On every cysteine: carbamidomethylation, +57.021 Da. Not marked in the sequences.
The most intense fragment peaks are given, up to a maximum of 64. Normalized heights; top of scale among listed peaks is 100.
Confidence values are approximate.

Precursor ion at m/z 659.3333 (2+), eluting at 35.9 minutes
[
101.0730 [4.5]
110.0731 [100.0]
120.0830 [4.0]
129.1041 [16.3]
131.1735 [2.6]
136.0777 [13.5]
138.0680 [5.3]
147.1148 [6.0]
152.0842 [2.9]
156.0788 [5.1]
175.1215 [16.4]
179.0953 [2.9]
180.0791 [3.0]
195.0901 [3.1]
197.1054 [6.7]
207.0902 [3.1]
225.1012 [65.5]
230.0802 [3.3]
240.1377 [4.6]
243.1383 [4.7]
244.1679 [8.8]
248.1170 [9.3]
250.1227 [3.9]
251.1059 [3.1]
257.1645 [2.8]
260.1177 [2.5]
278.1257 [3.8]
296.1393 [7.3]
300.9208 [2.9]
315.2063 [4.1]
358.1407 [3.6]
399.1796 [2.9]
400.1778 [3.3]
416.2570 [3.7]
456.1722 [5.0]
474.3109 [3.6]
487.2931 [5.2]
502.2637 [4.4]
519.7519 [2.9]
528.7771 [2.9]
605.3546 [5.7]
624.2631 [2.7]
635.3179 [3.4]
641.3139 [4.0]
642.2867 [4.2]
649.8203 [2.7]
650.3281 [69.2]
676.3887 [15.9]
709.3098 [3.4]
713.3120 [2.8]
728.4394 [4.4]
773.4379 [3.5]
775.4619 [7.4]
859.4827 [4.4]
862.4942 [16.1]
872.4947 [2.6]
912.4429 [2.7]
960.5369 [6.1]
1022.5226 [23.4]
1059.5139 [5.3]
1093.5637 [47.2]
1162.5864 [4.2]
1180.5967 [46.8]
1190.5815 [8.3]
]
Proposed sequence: HSACSVAMTVVR 99%
Modified residues: only the fixed ones
Calculated mass: 1316.6329 Da
Error: +14.5 ppm
Protein: DNA polymerase III polC-type (RAK27_10810, A0AAW9K4N2)
Location: 19-30
Species: Carnobacterium maltaromaticum
Measured neutral mass: 1316.652 Da
Order not fixed by the main ion series: T9-V11
Ion assignments: y1 = 175.1215; y4 = 474.3109; y5 = 605.3546; y6 = 676.3887; y7 = 775.4619; y8 = 862.4942; y9 = 1022.5226; y10 = 1093.5637; y11 = 1180.5967; b2 = 225.1012; b3 = 296.1393; b4 = 456.1722; b7 = 713.3120; y2-NH3 = 257.1645; y11-H2O = 1162.5864; b2-H2O = 207.0902; b3-H2O = 278.1257; b6-H2O = 624.2631; a2 = 197.1054; prec-H2O²⁺ = 650.3281; imm(H) = 110.0731

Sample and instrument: Enzyme: trypsin. Mass spectrometer: Q Exactive HF-X. Fragmentation method: HCD.